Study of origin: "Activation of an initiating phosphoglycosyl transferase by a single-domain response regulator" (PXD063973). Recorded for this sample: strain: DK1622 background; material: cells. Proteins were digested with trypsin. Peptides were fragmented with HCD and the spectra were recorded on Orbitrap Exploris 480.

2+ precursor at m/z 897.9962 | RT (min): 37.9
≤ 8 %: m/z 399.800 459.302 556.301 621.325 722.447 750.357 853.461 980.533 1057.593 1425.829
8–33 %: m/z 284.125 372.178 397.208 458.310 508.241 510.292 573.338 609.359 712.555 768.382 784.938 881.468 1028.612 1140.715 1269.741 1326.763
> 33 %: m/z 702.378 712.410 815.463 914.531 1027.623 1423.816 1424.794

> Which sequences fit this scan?
ELEPGELLVIEN(+0.98)GLLR (confidence 98%)

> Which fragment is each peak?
{"int EPG": 284.125, "b3": 372.178, "int LEPG": 397.208, "y4": 458.310, "b5-H2O": 508.241, "int PGELL": 510.292, "y5": 573.338, "int PGELLV": 609.359, "y6": 702.378, "y13²⁺": 712.410, "b7": 768.382, "y7": 815.463, "b8": 881.468, "y8": 914.531, "b9": 980.533, "y9": 1027.623, "y10": 1140.715, "y11": 1269.741, "y12": 1326.763, "y13": 1423.816}

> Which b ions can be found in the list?
b3, b7, b8 and b9.

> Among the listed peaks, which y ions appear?
y4, y5, y6, y7, y8, y9, y10, y11, y12 and y13.

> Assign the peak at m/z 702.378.
Assignment for m/z 702.378: y6, i.e. the last 6 residues (ENGLLR), charge 1+.

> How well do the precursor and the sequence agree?
The error is +0.2 ppm, given a calculated m/z of 897.9960.